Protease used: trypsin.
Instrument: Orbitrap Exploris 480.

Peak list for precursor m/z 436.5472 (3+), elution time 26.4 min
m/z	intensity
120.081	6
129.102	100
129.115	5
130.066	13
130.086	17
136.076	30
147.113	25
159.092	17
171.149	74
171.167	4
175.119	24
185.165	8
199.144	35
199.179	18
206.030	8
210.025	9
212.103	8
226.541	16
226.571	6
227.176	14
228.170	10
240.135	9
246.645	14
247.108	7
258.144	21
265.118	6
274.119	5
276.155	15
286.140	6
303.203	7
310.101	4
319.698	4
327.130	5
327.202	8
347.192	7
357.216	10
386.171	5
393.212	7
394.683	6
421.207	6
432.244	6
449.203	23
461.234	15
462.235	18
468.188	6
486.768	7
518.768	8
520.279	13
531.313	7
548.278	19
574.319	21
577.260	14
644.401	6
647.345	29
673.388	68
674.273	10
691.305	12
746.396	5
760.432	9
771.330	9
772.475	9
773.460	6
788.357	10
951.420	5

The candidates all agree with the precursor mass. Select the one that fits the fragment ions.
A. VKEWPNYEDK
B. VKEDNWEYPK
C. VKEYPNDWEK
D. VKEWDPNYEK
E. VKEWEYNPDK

(C)

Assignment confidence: 99%
Fragment assignments: 147.113: y(1) +K; 276.155: y(2) +E; 462.235: y(3) +W; 577.260: y(4) +D; 691.305: y(5) +N; 788.357: y(6) +P; 394.683: y(6)++; 951.420: y(7) +Y; 228.170: b(2) +VK; 357.216: b(3) +E; 520.279: b(4) +Y; 129.102: y(1)-H2O; 130.086: y(1)-NH3; 258.144: y(2)-H2O; 130.066: y(2)-NH3++; 674.273: y(5)-NH3; 771.330: y(6)-NH3; 386.171: y(6)-NH3++; 327.130: PND internal; 421.207: KEY internal; 136.076: immonium Y; 159.092: immonium W